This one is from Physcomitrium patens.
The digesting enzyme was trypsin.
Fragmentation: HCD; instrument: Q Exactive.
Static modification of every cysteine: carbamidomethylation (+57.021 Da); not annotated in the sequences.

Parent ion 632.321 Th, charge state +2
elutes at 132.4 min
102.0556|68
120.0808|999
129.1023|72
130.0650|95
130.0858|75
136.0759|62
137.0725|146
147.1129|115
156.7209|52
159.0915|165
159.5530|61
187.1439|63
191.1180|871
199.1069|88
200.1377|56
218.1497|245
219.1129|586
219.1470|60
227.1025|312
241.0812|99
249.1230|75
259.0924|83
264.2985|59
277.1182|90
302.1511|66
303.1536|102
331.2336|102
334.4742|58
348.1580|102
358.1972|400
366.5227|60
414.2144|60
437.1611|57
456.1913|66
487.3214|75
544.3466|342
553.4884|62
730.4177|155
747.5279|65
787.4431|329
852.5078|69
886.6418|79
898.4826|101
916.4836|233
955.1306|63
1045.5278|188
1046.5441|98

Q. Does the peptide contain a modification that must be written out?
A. No, none to report.

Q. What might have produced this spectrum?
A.
1. AFEEGWGGVIAK (0.99)

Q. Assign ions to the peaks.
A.
102.0556	immonium E
120.0808	immonium F
129.1023	y1-H2O
130.0858	y1-NH3
147.1129	y1
159.0915	immonium W
191.1180	a2
200.1377	y2-H2O
218.1497	y2
219.1129	b2
241.0812	internal-EE-H2O
249.1230	internal-FE-CO
259.0924	internal-EE
277.1182	internal-FE
331.2336	y3
348.1580	b3
487.3214	y5
544.3466	y6
730.4177	y7
787.4431	y8
898.4826	y9-H2O
916.4836	y9
1045.5278	y10